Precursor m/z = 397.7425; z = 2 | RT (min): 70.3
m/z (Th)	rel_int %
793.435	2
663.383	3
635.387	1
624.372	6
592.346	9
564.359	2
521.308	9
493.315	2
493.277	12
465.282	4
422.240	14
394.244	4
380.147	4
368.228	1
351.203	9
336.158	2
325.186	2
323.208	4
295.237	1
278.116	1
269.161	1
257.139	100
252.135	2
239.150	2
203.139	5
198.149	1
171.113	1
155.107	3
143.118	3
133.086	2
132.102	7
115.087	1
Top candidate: VAPPGVAAL
Certainty: 99%
Mods: none; Elemental formula: C37H63N9O10; Monoisotopic mass: 793.4698 Da; Precursor error: +0.8 ppm; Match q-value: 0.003; Protein: Serine/threonine-protein kinase WNK2 (WNK2, Q9Y3S1); Protein's organism: Homo sapiens
Labelled peaks: 132.102 -> y1, 143.118 -> a2, 171.113 -> b2, 203.139 -> y2, 252.135 -> int PPG, 325.186 -> int PGVA, 351.203 -> int PPGV, 394.244 -> a5, 422.240 -> b5, 493.277 -> int PPGVAA, 493.315 -> a6, 521.308 -> b6, 592.346 -> b7, 624.372 -> y7, 635.387 -> a8, 663.383 -> b8

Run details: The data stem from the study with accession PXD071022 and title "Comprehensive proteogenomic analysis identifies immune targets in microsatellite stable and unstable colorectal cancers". The sample was obtained from Homo sapiens. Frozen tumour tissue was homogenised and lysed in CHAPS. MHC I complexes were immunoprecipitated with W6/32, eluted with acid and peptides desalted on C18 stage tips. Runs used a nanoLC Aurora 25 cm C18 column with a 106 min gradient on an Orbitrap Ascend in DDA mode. Undigested sample; no protease applied. Which instrument? Orbitrap Ascend.